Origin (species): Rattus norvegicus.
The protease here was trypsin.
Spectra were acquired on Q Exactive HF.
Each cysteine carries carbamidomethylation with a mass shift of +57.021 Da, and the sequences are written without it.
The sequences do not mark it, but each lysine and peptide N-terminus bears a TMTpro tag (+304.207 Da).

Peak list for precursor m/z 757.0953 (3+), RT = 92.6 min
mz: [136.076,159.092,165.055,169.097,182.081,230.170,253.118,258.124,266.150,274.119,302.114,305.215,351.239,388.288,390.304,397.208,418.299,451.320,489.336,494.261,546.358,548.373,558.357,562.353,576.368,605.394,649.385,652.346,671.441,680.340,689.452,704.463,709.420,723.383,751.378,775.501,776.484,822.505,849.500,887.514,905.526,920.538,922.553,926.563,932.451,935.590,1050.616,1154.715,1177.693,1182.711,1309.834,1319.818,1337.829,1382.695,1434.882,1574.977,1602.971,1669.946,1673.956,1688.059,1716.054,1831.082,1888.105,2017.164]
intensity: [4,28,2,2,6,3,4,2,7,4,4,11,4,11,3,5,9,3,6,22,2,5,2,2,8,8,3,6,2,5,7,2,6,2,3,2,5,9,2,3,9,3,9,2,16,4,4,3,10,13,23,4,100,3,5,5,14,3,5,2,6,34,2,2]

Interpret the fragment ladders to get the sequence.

The precursor m/z of 757.0953 at charge 3+ translates to a neutral mass of 2268.264 Da.

Reading from the C-terminal end, the y series starts at water plus a proton (19.018):
y1 182.081: +163.063 = Y
y2 253.118: +71.037 = A
y? 932.451: +679.333 = an unassigned stretch
From the last y ion up to MH+: 1336.82 = an unassigned stretch

b fragments, read from the N-terminus, starting with one proton (1.007):
b1 418.299: +417.292 = L/I with the terminal +304.21
b2 489.336: +71.037 = A
b3 576.368: +87.032 = S
b4 689.452: +113.084 = L/I
b5 776.484: +87.032 = S
b6 905.526: +129.042 = E
b7 1337.829: +432.303 = K(+304.21)
b8 1434.882: +97.053 = P
b10 1602.971: +168.089 = a gap consistent with A + P
b11 1716.054: +113.083 = L/I
b12 1831.082: +115.028 = D
b13 2017.164: +186.082 = W
Last b ion to MH+ minus water: 234.10 = a gap consistent with A + Y, or F + S, or H + P

These singly charged ions give only part of the sequence: LASLSEKP{168.089}LDWAY. Leu and Ile weigh the same, so both are written L.

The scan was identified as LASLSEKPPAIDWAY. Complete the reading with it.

PA accounts for the 168.089 gap (calc. 168.090).
Total: 2268.265 Da calculated, 2268.264 Da from the precursor.

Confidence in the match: secure
Marked peaks:
136.076,imm(Y)
159.092,imm(W)
169.097,PA internal
182.081,y1
253.118,y2
258.124,WA internal
266.150,PPA internal
274.119,DW-CO internal
302.114,DW internal
305.215,tag ion
390.304,a1
397.208,PAID internal
418.299,b1
489.336,b2
494.261,PPAID internal
548.373,a3
558.357,b3-H2O
562.353,EK internal
576.368,b3
649.385,SEK internal
671.441,b4-H2O
680.340,PPAIDW internal
689.452,b4
776.484,b5
887.514,b6-H2O
905.526,b6
932.451,y8
1309.834,a7
1319.818,b7-H2O
1337.829,b7
1434.882,b8
1574.977,a10
1602.971,b10
1688.059,a11
1716.054,b11
1831.082,b12
2017.164,b13